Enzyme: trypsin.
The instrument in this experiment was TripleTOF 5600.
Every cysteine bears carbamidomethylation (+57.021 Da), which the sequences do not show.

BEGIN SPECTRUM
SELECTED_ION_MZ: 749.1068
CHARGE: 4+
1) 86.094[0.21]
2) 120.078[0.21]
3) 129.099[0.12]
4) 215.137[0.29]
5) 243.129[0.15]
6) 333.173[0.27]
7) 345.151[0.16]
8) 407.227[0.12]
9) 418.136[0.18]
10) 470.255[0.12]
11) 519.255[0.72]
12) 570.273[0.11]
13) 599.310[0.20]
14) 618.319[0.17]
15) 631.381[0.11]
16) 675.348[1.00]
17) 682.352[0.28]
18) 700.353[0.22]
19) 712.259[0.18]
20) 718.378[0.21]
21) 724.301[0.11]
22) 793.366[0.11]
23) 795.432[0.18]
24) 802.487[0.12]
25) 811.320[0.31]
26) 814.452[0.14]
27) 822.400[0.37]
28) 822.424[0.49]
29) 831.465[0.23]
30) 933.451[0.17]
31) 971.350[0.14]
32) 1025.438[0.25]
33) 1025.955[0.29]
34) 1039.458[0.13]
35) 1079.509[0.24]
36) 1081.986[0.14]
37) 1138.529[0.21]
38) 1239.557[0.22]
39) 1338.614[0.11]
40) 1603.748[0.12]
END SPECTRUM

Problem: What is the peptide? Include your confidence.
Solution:
1. ELLNFTLLSDEDHQVCEQFGVWGEK | 99%

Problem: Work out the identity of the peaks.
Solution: 86.094: imm. L/I; 120.078: imm. F; 215.137: a2; 333.173: y3; 470.255: b4; 519.255: y4; 599.310: b5-H2O; 618.319: y5; 675.348: y6; 700.353: b6-H2O; 718.378: b6; 793.366: y13-H2O++; 822.424: y7; 831.465: b7; 933.451: y8-NH3; 1025.438: y17++; 1079.509: y9; 1081.986: y18++; 1138.529: y19++; 1239.557: y10; 1338.614: y11; 1603.748: y13